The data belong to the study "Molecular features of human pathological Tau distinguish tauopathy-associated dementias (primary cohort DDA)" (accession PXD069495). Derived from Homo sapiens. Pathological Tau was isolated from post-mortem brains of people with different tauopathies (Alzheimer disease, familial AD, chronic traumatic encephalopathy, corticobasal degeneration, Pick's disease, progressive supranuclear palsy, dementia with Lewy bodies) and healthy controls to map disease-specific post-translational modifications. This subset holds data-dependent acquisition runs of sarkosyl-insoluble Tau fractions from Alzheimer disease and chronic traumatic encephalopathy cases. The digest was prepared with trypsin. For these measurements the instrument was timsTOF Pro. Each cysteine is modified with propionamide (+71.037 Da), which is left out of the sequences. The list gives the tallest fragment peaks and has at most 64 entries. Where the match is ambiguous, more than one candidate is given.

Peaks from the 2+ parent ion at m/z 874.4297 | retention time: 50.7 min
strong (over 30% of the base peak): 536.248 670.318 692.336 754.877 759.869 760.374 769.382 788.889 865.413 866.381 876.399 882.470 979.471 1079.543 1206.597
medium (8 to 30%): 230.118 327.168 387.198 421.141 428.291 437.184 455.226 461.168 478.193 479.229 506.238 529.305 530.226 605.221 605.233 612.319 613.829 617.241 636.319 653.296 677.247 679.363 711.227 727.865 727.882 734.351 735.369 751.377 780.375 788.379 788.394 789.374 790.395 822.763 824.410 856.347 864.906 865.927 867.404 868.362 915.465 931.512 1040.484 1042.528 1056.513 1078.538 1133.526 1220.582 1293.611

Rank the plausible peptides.
TAGPQSQVLCGVVM[Oxidation]DR, 0.99

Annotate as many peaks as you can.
[(437.184, "y3"), (536.248, "y4"), (692.336, "y6"), (866.381, "y7"), (979.471, "y8"), (1078.538, "y9"), (1206.597, "y10"), (1293.611, "y11"), (759.869, "y13^2+"), (788.379, "y14^2+"), (327.168, "b4"), (455.226, "b5"), (670.318, "b7"), (769.382, "b8"), (882.470, "b9"), (1056.513, "b10"), (653.296, "b7-NH3"), (751.377, "b8-H2O"), (865.413, "prec-H2O^2+"), (865.927, "prec-NH3^2+"), (760.374, "y13^2+ M+1")]

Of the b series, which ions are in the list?
b4, b5, b7, b8, b9 and b10.

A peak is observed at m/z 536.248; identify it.
The signal at m/z 536.248 is annotated y4: the last 4 residues (VMDR), charge 1+.